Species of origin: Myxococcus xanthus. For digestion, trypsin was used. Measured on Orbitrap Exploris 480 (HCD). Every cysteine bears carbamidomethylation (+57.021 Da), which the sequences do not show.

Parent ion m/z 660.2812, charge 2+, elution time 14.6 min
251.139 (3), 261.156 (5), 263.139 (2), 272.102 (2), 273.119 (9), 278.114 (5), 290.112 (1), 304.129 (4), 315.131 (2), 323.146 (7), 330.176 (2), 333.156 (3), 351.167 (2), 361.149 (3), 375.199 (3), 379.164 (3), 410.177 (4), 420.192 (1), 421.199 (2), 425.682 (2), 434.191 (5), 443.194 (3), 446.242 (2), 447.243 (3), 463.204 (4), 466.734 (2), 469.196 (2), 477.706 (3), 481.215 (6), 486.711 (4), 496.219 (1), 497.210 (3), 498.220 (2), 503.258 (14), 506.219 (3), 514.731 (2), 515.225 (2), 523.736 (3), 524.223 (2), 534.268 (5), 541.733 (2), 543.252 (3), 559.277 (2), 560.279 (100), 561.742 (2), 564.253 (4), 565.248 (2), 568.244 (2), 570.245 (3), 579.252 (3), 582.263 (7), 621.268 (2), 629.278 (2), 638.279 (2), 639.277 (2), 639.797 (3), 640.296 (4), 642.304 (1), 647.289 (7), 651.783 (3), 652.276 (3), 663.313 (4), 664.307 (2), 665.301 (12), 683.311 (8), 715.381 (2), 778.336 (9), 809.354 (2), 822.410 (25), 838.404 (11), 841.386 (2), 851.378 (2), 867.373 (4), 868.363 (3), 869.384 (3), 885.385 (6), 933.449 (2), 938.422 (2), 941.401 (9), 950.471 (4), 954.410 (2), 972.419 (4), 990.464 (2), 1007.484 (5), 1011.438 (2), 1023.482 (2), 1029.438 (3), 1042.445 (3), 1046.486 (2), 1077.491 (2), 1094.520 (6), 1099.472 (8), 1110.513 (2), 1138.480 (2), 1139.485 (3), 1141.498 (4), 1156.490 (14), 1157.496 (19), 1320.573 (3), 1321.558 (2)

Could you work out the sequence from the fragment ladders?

The precursor, m/z 660.2812 with charge state 2+, has neutral mass 1318.548 Da.

y series | from C-terminus | start H2O + H+ (19.018):
y2 261.156: +242.138 = possibly E + L/I, or K + N
y4 534.268: +273.112 = possibly C(+57.02) + L/I, or S + W
y5 663.313: +129.045 = E
y6 778.336: +115.023 = D
y7 941.401: +163.065 = Y
y8 1042.445: +101.044 = T
y9 1099.472: +57.027 = G
y10 1156.490: +57.018 = G
How far from the last y ion to MH+? 163.07 = Y

Reading from the N-terminal end, the b series starts at a proton (1.007):
b? 278.114: +277.107 = possibly N + Y
b? 379.164: +101.050 = T

The steps fix YGGTYDE(273.112 Da)(242.138 Da), where a mass stands for residues that they leave open.

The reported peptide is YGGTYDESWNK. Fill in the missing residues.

273.112 = SW (calculated 273.111)
242.138 = NK (calculated 242.138)
Total: 1318.547 Da calculated, 1318.548 Da from the precursor.

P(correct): 99%
Peak identities: y10+i 1157.496, y10 1156.490, y7 941.401, y6 778.336, y9 1099.472, b3 278.114, y2 261.156, y4 534.268, y5 663.313, b4 379.164, y10-NH3²⁺ 570.245, y8 1042.445, b4-H2O 361.149, y10-H2O 1138.480, y9-NH3²⁺ 541.733, a4 351.167